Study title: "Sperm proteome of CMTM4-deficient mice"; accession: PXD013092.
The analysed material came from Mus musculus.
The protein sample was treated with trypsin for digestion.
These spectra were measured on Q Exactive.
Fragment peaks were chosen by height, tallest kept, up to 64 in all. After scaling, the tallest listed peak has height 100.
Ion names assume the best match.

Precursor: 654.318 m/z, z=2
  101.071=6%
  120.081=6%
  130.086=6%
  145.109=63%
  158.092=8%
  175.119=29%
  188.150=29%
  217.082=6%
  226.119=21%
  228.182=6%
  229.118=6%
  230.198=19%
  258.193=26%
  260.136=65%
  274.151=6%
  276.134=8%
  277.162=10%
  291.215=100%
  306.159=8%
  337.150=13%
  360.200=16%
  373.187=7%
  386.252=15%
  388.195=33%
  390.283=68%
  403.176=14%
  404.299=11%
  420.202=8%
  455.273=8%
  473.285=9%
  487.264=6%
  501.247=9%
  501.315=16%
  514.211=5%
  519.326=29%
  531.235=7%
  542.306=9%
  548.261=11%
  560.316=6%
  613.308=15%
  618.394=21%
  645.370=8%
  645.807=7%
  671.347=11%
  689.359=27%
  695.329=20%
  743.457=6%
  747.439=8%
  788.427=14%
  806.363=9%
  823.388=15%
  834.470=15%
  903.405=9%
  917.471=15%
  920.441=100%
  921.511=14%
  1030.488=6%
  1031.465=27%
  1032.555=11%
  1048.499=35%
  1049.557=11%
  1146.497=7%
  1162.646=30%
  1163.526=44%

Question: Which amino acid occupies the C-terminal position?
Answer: The residue is arginine (R).

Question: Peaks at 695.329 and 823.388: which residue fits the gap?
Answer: Here the gap is 128.059, a match for glutamine (Q) with its residue mass of 128.059.

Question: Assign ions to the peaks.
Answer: 175.119 = y1; 306.159 = y2; 420.202 = y3; 548.261 = y4; 695.329 = y5; 823.388 = y6; 920.441 = y7; 1048.499 = y8; 260.136 = b1; 388.195 = b2; 613.308 = b4; 158.092 = y1-NH3; 403.176 = y3-NH3; 531.235 = y4-NH3; 806.363 = y6-NH3; 1031.465 = y8-NH3; 360.200 = a2; 645.807 = p-NH3^2; 373.187 = int(PQF); 501.247 = int(QPQF); 101.071 = Imm-Q; 120.081 = Imm-F; 145.109 = cleaved tag

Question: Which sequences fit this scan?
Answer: [iTRAQ4plex]-DQPQFQNMR
Match probability: 99%

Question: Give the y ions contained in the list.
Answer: y1, y2, y3, y4, y5, y6, y7 and y8.

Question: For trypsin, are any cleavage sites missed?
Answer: Missed cleavages: none.

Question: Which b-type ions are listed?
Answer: b1, b2 and b4.